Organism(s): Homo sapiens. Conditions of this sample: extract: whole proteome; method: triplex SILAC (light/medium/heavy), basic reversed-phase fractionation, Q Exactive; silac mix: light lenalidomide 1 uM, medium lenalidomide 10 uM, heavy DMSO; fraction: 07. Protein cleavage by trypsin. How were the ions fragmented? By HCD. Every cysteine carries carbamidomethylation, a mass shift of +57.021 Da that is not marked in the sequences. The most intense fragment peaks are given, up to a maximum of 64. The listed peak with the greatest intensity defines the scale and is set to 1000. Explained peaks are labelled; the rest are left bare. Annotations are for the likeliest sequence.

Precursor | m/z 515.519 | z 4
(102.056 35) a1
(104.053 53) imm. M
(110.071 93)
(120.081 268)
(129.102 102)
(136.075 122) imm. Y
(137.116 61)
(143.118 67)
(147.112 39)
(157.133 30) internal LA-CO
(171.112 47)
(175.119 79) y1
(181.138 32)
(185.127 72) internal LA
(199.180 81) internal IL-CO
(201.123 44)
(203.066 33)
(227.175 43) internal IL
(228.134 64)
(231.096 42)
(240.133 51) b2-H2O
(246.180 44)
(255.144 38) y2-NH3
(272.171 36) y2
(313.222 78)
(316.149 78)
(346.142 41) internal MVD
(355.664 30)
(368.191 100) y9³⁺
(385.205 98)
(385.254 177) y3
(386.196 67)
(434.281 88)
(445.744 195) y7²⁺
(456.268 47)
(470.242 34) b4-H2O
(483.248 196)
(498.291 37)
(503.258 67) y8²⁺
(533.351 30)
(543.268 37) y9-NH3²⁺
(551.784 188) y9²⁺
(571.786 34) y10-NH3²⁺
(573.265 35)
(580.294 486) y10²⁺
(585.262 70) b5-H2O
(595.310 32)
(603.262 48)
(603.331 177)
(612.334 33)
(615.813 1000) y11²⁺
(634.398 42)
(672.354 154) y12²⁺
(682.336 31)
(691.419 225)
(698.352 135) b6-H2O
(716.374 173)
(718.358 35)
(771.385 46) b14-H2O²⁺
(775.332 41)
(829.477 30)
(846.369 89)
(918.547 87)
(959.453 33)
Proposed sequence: EKMVDILAGPDAYRDLPR, probability 99%
Modified residues: none
Monoisotopic mass: 2058.0568 Da
Protein: Mitochondrial tRNA methylthiotransferase CDK5RAP1 (CDK5RAP1, Q96SZ6)
Location: 196-213
Taxon: Homo sapiens
Precursor neutral mass: 2058.047 Da
Residues whose order the peaks leave open: E1-I6, A12-D15